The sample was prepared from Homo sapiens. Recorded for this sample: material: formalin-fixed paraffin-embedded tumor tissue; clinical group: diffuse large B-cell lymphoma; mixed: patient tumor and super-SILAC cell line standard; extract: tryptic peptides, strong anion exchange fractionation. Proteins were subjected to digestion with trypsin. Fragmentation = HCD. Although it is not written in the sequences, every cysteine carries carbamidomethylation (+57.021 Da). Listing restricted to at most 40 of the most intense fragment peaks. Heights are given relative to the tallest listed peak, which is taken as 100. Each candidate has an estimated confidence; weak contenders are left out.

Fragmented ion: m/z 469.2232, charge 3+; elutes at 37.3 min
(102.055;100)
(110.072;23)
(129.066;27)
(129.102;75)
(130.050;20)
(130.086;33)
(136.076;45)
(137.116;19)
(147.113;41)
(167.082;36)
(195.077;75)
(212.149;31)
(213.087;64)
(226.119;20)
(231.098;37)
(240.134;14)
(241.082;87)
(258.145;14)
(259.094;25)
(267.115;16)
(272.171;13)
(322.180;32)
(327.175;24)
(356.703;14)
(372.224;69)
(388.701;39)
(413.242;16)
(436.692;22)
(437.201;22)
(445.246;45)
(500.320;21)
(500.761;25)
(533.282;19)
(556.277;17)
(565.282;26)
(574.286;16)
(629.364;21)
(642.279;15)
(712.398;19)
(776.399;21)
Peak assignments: y1 147.113 | y3 372.224 | y4 500.320 | y5 629.364 | y6 776.399 | y6^2 388.701 | y7^2 445.246 | y9^2 574.286 | b2 259.094 | y1-18 129.102 | y1-17 130.086 | y2-17 258.145 | y6-64 712.398 | y6-64^2 356.703 | y8-18^2 500.761 | y9-18^2 565.282 | b2-18 241.082 | a1 102.055 | a2 231.098 | PQ internal 226.119
Candidate: EEEELM[+15.9949]EKPQK
Estimated confidence: 99%
Modified residues: oxidation on M6 | Formula: C58H96N14O24S | Calculated mass: 1404.6443 Da | Precursor error: +2.5 ppm | Bond coverage: 7 of 10 | From protein: Protein Red (IK, Q13123) | Taxon: Homo sapiens